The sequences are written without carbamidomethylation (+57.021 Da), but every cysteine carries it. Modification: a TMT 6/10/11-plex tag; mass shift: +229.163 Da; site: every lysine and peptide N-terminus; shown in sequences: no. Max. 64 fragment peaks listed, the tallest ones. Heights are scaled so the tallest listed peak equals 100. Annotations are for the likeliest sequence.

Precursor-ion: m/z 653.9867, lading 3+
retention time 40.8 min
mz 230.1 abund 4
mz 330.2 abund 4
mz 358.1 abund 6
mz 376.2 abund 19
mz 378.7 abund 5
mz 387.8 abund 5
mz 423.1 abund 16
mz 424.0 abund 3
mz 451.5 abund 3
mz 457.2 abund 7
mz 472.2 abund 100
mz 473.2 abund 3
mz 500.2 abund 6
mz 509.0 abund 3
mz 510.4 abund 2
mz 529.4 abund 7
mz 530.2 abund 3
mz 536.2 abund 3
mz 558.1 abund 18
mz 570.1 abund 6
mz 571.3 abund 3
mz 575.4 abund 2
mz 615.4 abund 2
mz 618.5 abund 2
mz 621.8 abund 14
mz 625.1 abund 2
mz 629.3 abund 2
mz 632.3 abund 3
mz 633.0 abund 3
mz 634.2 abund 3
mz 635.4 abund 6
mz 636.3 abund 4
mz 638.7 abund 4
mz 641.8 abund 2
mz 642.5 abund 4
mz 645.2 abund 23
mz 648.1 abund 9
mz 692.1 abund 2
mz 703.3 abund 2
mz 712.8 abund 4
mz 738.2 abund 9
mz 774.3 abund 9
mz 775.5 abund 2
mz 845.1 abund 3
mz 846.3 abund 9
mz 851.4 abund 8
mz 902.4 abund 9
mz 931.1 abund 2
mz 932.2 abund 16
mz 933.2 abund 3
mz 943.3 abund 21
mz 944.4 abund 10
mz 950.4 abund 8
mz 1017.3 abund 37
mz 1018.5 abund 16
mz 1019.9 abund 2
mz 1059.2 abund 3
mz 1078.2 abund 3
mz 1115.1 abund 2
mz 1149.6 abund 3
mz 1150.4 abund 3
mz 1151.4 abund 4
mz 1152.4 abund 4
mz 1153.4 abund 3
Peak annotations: y4 (376.2) | y5 (536.2) | y7 (692.1) | y9 (846.3) | y10 (943.3) | y10++ (472.2) | y14++ (629.3) | b5 (703.3) | b6 (774.3) | b8 (902.4) | b9 (1017.3) | b14++ (712.8) | y4-H2O (358.1) | y12++ or b10++ (558.1) | precursor-H2O+++ (648.1) | b6 M+1 (775.5) | y10 M+1 (944.4) | b9 M+1 (1018.5)
Possible identities:
  VESASAAGDPPGGVCSGGR 99%
Modifications: only the fixed ones
Molecular formula: C76[13C]4H131N24[15N]O30S
Calculated mass: 1958.9319 Da
Precursor error: +3.3 ppm
Explained intensity: 55%
Bonds covered: 8 of 18
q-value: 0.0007
Protein match: SH2 domain-containing adapter protein B (Shb, Q6PD21)

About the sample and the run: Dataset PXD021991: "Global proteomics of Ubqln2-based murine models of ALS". Species listed for the study: Homo sapiens and Mus musculus. The study asks how loss or mutation of the proteasome shuttle UBQLN2, linked to familial ALS/FTD, changes the proteome of mouse neural tissue. This dataset is one TMT10-plex of hippocampus from Ubqln2 knockout and wild-type littermate male mice. It was split into 12 high-pH reversed-phase fractions, each analysed by SPS-MS3. Sample conditions: material: hippocampus; tmt channels: Ubqln2 knockout and wild type littermates mixed; method: TMT10-plex SPS-MS3, Orbitrap Fusion; fraction: 7. The peptides come from proteins digested with trypsin. Which fragmentation method? CID. Fragment m/z values are accurate only to about 0.5.